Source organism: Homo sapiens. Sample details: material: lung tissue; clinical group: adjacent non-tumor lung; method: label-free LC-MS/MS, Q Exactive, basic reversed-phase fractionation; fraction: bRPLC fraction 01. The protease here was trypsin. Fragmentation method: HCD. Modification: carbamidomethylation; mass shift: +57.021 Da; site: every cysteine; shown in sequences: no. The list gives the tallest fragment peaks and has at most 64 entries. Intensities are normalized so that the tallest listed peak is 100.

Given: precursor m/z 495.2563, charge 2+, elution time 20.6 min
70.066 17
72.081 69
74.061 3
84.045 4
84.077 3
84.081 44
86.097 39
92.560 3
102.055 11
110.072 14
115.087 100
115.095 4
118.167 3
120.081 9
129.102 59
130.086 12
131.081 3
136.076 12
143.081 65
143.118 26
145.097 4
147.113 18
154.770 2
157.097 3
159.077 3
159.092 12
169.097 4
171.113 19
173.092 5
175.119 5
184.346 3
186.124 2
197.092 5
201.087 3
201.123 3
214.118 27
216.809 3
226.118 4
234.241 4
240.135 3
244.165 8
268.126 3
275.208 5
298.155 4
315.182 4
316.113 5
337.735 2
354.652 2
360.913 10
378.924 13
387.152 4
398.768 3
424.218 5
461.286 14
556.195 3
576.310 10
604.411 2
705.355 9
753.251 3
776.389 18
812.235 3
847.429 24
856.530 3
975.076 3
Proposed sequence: (+43.01)-VAAEDWKK (0.99)
Modifications: carbamylation on the N-terminus | Formula: C44H68N12O14 | Calculated monoisotopic mass: 988.4978 Da | Error: +0.3 ppm | Residues the ladder does not order: none
Peak annotations: 147.11 is y1 | 275.21 is y2 | 461.29 is y3 | 576.31 is y4 | 705.36 is y5 | 776.39 is y6 | 847.43 is y7 | 424.22 is y7(2+) | 143.08 is b1 | 214.12 is b2 | 129.10 is y1-H2O | 130.09 is y1-NH3 | 115.09 is a1 | 186.12 is a2 | 173.09 is int. AE-CO | 201.09 is int. AE | 315.18 is int. WK | 316.11 is int. AED | 387.15 is int. AAED | 72.08 is immonium V | 84.05 is immonium E-H2O | 84.08 is immonium K-NH3 | 102.06 is immonium E | 159.09 is immonium W